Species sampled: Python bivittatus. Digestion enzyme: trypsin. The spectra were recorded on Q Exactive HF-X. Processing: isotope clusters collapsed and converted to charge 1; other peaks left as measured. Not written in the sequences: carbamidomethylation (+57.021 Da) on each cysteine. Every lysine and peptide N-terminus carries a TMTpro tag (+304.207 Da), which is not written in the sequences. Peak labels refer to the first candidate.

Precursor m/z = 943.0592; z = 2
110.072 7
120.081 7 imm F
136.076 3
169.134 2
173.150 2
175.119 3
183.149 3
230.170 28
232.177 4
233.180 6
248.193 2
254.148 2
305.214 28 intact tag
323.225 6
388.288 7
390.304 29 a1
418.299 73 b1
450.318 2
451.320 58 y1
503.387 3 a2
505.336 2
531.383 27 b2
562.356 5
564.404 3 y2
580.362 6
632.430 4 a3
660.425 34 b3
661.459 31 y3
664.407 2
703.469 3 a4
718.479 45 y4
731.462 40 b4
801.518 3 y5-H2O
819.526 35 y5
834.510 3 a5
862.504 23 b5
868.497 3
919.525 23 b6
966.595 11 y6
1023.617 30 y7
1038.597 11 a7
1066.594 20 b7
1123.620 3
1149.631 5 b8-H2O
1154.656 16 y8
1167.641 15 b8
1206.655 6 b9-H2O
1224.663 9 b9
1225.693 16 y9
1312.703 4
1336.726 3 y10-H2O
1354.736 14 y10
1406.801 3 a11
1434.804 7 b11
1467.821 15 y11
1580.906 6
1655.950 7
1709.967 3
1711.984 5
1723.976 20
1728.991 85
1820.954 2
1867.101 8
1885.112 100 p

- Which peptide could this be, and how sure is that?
  IIEAMGFTGPLK
Confidence in the match: 99%

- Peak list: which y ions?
  y1, y2, y3, y4, y5, y6, y7, y8, y9, y10 and y11.

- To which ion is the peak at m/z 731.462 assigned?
  m/z 731.462 is labelled b4, which refers to the first 4 residues (IIEA), charge 1+.

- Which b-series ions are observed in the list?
  b1, b2, b3, b4, b5, b6, b7, b8, b9 and b11.

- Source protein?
  Ubiquinol-cytochrome-c reductase complex assembly factor 1-like (LOC103050609, A0A9F3W0M2), residues 96 to 107.